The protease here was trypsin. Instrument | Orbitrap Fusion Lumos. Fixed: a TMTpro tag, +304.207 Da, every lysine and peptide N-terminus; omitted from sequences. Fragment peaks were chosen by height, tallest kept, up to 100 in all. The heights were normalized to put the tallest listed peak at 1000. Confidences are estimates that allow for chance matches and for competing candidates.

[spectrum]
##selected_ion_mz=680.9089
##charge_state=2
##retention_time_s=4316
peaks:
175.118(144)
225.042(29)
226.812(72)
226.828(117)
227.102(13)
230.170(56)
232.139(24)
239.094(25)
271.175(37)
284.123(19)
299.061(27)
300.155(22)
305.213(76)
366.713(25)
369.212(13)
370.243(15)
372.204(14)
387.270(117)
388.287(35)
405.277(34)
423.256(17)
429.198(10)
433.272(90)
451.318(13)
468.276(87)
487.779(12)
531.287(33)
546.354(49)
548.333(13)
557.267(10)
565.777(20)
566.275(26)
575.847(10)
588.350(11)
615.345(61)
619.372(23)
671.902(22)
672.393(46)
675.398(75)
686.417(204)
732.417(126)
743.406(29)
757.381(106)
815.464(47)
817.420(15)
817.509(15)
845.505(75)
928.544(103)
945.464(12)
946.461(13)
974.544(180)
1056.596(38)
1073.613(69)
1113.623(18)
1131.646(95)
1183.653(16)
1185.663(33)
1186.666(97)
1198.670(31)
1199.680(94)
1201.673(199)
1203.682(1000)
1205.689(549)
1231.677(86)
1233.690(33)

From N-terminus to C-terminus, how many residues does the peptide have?
The peptide is 9 residues long.

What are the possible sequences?
QLEGLEVLR
Assignment confidence: 0.99

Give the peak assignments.
686.417 y6; 974.544 b6; 175.118 y1; 732.417 b4; 387.270 y3; 928.544 y8; 433.272 b1; 305.213 cleaved tag; 845.505 b5; 675.398 b3; 1073.613 b7; 546.354 b2; 815.464 y7; 672.393 precursor-17(2+); 1056.596 b7-17; 271.175 y2-17; 405.277 a1; 300.155 internal LEG; 671.902 precursor-18(2+); 370.243 y3-17; 817.509 a5; 429.198 internal EGLE